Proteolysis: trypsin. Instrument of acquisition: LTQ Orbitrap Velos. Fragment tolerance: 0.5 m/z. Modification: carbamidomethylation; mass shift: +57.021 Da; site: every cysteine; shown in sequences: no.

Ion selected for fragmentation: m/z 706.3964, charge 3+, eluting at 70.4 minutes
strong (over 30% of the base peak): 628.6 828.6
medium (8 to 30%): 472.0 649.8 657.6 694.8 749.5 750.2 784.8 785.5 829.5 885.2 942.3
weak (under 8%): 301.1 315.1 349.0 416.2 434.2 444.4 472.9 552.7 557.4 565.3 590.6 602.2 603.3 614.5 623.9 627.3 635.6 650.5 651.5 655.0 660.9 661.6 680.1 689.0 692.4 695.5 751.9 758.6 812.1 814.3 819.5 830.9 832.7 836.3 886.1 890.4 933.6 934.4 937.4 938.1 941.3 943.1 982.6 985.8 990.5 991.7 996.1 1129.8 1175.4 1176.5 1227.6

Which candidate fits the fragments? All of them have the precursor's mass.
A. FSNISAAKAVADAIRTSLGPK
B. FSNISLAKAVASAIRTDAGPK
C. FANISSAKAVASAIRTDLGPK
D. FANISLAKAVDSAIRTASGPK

Answer: A
Looking at matched b and y ions, we get 21 for A, 10 for B, 11 for C and 5 for D.

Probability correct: 99%
Ions assigned: 301.1 = y3 | 349.0 = b3 | 472.0 = y9++ | 628.6 = y19+++ | 649.8 = y13++ | 657.6 = y20+++ or b20+++ | 749.5 = y15++ or b15-H2O++ | 784.8 = y16++ | 828.6 = y17++ | 885.2 = y18++ | 937.4 = b19++ | 942.3 = y9 or y19++ | 1175.4 = b12 | 1176.5 = b12 13C | 1227.6 = y12